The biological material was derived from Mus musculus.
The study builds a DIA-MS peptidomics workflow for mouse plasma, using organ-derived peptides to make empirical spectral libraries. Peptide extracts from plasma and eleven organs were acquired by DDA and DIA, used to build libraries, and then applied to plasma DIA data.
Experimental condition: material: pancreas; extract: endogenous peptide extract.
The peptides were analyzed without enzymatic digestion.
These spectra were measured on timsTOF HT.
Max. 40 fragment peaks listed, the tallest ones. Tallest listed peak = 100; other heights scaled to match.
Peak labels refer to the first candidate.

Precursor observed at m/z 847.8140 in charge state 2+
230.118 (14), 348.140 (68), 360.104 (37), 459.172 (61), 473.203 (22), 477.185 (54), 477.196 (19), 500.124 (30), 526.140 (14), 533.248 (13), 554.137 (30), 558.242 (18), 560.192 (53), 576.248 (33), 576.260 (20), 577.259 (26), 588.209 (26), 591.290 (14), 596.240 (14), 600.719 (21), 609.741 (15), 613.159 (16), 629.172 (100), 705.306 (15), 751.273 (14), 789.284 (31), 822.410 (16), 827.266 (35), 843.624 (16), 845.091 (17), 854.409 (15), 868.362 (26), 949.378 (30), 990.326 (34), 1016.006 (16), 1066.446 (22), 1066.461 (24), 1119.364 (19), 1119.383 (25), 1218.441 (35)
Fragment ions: y3 at 348.140 | y4-18 at 459.172 | y4 at 477.185 | b3 at 360.104 | b11 at 1218.441 | b9 at 990.326 | y5 at 576.248 | b10 at 1119.364 | y5-18 at 558.242 | y6 at 705.306
Leading candidate: DDEDVEDGDEVEEEA - high, 90%
Mods: none
Molecular formula: C65H95N15O38
Protein match: Amyloid-beta precursor protein (App, P12023)
Organism: Mus musculus
Precursor neutral mass: 1693.613 Da